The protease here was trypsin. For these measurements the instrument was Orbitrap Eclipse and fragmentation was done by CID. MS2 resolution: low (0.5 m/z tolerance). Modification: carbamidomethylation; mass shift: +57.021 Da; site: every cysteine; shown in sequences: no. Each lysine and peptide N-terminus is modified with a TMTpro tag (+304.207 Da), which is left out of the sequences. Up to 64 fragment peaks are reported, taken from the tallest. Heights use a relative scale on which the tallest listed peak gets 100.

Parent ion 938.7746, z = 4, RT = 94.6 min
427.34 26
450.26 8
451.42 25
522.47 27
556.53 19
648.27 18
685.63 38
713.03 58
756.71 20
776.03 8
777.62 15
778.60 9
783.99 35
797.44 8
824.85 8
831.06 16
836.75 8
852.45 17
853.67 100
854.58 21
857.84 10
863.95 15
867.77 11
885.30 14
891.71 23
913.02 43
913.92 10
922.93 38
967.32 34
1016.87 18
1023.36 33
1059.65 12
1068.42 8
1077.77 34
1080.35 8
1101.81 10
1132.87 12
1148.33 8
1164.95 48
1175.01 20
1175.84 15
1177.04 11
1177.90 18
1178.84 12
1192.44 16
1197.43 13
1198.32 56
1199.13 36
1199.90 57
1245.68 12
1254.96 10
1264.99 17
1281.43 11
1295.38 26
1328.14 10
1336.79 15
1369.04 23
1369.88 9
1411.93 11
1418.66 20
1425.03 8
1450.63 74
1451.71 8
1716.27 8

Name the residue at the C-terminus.
Lysine, written K.

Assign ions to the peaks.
{"y1 +K": 451.42, "y2 +A": 522.47, "y3 +Y": 685.63, "y4 +A": 756.71, "y5^2 +P": 427.34, "y6 +Y": 1016.87, "y16^2": 1059.65, "y18^2 +PI": 1164.95, "y20^2 +AE": 1264.99, "b5^2": 556.53, "b8 +LAE": 1425.03, "b8^2": 713.03, "b17^3": 797.44, "b18^3 +T": 831.06, "b19^2 +V": 1295.38, "b20^2 +M(+15.99)": 1369.04, "b20^3": 913.02, "b21^2 +Y": 1450.63, "b23^3 +PA": 1023.36, "b24^3 +Y": 1077.77, "y5-17": 836.75, "y5 or a3": 853.67, "b21^3 or y14^2": 967.32, "b18^2 or y8-17": 1245.68}

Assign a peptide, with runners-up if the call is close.
SGKTELAEPIAIRPTSETVM(+15.99)YPAYAK (confidence 99%)

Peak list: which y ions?
y1, y2, y3, y4, y5, y6, y16, y18 and y20.